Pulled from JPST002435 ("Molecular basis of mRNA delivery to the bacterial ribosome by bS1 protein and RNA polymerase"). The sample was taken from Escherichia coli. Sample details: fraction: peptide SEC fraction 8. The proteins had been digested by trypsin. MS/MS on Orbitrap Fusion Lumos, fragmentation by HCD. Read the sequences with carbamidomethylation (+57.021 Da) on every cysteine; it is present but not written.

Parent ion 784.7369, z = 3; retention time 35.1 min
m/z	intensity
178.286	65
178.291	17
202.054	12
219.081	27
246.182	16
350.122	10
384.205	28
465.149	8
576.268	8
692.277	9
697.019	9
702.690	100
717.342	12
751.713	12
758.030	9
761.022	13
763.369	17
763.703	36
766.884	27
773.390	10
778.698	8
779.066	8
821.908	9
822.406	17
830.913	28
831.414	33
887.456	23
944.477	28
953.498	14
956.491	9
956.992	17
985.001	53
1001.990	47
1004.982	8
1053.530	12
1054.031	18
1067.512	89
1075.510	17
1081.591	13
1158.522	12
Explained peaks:
y2 +VK: 246.182
y9: 953.498
y10 +K: 1081.591
y19^2: 956.491
y20^2 +G: 985.001
y21^2 +H: 1053.530
y21^3: 702.690
y22^3 +F: 751.713
b3 +VFH: 384.205
b12: 1158.522
prec-17^3: 779.066
y19^2 isotope: 956.992
y21^2 isotope: 1054.031
Candidates:
1) VFHGGSGSTAQEIKDSVSYGVVK, probable, 90%
Mods: none; Explained intensity: 34%; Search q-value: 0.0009; Taxon: Escherichia coli